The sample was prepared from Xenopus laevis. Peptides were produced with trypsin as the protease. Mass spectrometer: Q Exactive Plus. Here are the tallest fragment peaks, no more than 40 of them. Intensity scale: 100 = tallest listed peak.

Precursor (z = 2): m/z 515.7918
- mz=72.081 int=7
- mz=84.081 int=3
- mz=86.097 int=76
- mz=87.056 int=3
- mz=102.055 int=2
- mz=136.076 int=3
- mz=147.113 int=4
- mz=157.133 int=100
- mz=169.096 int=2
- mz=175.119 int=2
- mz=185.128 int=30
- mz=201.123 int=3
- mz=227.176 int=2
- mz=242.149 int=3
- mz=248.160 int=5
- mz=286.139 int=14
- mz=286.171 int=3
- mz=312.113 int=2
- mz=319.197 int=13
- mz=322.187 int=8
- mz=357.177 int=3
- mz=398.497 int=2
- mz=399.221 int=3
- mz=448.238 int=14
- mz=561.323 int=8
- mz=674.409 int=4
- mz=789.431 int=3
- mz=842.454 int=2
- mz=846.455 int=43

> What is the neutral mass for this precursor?
The neutral mass is 1029.569 Da, from (m/z − 1.00728) × 2.

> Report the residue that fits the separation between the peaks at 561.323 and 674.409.
The step is 113.086; leucine or isoleucine (L/I) has residue mass 113.084 and matches it.

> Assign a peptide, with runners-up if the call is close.
ALGDLIEATK
Conf.: near certain

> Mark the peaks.
y1 = 147.11 | y2 = 248.16 | y3 = 319.20 | y4 = 448.24 | y5 = 561.32 | y6 = 674.41 | y7 = 789.43 | y8 = 846.46 | b2 = 185.13 | b3 = 242.15 | b4 = 357.18 | a2 = 157.13 | LI internal = 227.18 | LGD internal = 286.14 | LGDL internal = 399.22 | K-NH3 immonium = 84.08 | L/I immonium = 86.10 | E immonium = 102.06

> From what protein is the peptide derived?
Talin-2 isoform X1 (LOC108712994, A0A8J1MTH5), residues 2178 to 2187; number of other genes with the same peptide: 3.

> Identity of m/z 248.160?
The annotation at m/z 248.160 is y2, which stands for the last 2 residues (TK), charge 1+.

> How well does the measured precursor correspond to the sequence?
Theoretical m/z = 515.7926, thus error = -1.5 ppm.

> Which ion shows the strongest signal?
mz=157.133; ion=a2; description=the first 2 residues (AL), charge 1+, minus CO